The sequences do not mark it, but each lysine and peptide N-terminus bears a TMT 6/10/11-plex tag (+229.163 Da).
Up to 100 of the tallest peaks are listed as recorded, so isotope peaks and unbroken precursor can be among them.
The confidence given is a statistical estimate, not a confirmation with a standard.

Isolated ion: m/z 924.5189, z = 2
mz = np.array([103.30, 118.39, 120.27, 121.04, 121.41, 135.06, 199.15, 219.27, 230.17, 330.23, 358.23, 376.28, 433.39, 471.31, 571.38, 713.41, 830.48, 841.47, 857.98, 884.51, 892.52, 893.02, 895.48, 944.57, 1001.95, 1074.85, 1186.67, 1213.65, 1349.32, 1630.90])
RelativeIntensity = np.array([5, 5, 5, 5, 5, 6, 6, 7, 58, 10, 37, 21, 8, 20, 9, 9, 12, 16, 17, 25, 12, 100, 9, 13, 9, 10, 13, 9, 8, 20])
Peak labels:
intact tag: 230.17
a1: 330.23
b1: 358.23
y1: 376.28
b2: 471.31
a3: 571.38
b4: 713.41
y5-CH4SO: 830.48
b5: 841.47
p-CH4SO++: 892.52
Peptide call: QIQNQLEEM[Oxidation]LK (confident)
Modified residues: oxidation on M9; Calculated monoisotopic mass: 1847.0228 Da; Precursor error: +0.2 ppm; Bonds covered: 5 of 10; Protein match: BAR/IMD domain-containing adapter protein 2 (BAIAP2, A0A8P0TFW9); Position in protein: 402-412; Taxon: Canis lupus; Neutral mass: 1847.023 Da; Stretches of unproven order: Q3-N4, L6-L10

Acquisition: Taxonomy: Canis lupus familiaris. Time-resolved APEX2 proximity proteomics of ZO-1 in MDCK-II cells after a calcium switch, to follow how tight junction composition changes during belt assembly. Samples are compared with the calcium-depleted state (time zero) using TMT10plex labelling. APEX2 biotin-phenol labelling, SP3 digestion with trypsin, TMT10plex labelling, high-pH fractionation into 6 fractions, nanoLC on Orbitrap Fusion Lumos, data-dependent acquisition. Sample conditions: strain: MDCK-II. Protease: trypsin. Which instrument? Orbitrap Fusion Lumos.